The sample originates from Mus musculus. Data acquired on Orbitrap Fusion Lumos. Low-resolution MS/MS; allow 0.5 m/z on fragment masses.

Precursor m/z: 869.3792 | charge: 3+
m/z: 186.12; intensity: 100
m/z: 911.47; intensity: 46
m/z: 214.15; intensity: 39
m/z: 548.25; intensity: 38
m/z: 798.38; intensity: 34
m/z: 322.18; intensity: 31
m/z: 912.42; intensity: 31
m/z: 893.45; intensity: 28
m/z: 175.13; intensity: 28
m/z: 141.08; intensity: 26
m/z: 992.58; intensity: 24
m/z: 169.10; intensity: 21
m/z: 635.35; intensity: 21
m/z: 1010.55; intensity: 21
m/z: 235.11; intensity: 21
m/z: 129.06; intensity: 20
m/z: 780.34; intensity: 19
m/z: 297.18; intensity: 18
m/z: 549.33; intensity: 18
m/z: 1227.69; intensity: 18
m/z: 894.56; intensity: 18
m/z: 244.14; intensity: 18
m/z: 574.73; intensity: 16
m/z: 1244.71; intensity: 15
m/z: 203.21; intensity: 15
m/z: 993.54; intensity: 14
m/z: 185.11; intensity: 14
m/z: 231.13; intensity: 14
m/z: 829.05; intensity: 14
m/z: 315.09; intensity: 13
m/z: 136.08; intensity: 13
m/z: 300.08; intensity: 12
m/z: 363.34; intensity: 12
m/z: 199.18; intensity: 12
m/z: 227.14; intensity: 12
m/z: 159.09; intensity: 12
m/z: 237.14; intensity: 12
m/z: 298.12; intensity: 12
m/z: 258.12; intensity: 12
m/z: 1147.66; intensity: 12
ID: NVTESSSFS(ph)GGDNPHVLYSPEFR
Estimated confidence: 0.60
Other contenders: NVTESS(ph)SFSGGDNPHVLYSPEFR (0.15); NVTESSS(ph)FSGGDNPHVLYSPEFR (0.10); NVTES(ph)SSFSGGDNPHVLYSPEFR (0.10)
Protein's organism: Mus musculus
Peaks accounted for, assuming the first:
ion	m/z
y1	175.13
y2	322.18
y4	548.25
y5	635.35
y6	798.38
y7	911.47
y8	1010.55
y9	1147.66
y10	1244.71
b2	214.15
b3	315.09
y6-18	780.34
y7-18	893.45
y8-18	992.58
y10-17	1227.69
y15-98^2	829.05
b3-18	297.18
a2	186.12
immonium Y	136.08
y4 iso1	549.33
y7-18 iso1	894.56
y7 iso1	912.42